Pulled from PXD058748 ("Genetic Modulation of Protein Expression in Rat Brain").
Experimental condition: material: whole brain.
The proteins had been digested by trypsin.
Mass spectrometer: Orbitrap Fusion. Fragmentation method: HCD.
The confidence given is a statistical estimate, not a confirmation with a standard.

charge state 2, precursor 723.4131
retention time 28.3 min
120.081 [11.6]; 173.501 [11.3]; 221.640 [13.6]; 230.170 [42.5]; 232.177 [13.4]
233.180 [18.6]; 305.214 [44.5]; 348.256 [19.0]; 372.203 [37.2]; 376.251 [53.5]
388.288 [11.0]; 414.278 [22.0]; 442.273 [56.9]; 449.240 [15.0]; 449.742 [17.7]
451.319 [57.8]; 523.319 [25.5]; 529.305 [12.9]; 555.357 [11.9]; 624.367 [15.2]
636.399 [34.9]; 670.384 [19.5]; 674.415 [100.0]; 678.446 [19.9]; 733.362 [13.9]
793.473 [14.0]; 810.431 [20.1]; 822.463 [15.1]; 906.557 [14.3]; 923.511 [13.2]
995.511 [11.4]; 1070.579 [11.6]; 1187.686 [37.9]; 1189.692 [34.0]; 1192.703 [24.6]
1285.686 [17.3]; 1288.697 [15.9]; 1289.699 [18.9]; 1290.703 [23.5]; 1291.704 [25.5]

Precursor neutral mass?
Applying (m/z − 1.00728) × 2 yields 1444.812 Da.

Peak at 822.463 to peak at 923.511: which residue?
Gap 101.048: threonine (T), residue mass 101.048.

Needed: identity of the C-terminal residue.
Lysine (K)

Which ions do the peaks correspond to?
{"451.32": "y1 +K[TMTpro]", "636.40": "y3 +GQ", "822.46": "y5 +GE", "923.51": "y6 +T", "1070.58": "y7 +F", "376.25": "b1 +[TMTpro]-A", "523.32": "b2 +F", "624.37": "b3 +T", "810.43": "b5 +GE", "995.51": "b7 +GQ", "348.26": "a1", "120.08": "imm. F", "305.21": "tag ion"}

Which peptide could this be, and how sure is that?
[TMTpro]-AFTGEGQK[TMTpro] (confidence 0.99)